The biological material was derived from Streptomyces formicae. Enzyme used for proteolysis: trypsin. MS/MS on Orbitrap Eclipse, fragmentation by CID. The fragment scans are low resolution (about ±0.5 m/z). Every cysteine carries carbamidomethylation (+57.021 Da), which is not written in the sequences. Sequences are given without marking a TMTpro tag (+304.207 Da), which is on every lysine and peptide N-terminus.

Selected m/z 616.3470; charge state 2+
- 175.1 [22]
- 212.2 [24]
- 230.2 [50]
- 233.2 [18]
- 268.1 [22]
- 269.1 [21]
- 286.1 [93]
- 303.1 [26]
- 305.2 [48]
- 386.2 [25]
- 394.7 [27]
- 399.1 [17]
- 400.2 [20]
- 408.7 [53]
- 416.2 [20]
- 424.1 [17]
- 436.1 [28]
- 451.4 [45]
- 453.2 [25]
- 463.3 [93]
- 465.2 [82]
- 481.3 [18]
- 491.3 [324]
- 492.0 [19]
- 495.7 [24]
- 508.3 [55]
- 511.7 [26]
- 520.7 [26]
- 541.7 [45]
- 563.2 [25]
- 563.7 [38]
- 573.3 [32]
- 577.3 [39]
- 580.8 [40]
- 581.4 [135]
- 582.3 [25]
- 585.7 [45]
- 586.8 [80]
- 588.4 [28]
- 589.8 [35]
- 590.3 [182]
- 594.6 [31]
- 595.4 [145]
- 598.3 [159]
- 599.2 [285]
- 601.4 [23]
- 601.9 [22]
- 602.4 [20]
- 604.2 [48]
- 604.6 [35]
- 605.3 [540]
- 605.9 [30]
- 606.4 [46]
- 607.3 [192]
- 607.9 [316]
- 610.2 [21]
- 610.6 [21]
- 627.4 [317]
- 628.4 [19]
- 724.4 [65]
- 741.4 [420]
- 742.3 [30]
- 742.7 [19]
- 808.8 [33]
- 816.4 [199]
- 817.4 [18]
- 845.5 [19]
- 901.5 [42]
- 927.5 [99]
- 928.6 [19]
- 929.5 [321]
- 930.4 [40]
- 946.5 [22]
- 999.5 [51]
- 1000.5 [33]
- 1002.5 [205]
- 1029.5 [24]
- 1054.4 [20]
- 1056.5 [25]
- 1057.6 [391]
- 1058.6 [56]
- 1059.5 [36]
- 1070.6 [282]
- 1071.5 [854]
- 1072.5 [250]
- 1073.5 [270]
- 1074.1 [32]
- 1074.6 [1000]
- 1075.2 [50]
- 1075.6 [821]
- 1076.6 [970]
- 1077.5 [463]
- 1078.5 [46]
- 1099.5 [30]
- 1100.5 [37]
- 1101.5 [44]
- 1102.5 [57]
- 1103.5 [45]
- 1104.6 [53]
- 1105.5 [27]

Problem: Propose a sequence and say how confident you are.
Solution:
* WNPNIQR: 0.99

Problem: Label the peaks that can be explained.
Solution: {"y1": 175.1, "y2-NH3": 286.1, "y2": 303.1, "y3": 416.2, "a1": 463.3, "b1": 491.3, "a2": 577.3, "b2": 605.3, "precursor-H2O^2": 607.3, "y5": 627.4, "y5+i": 628.4, "y6-NH3": 724.4, "y6": 741.4, "y6+i": 742.3, "b4": 816.4, "b4+i": 817.4, "a5": 901.5, "b5": 929.5, "b5+i": 930.4, "b6": 1057.6, "b6+i": 1058.6}

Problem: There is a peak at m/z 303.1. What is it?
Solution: Assignment for m/z 303.1: y2, i.e. the last 2 residues (QR), charge 1+.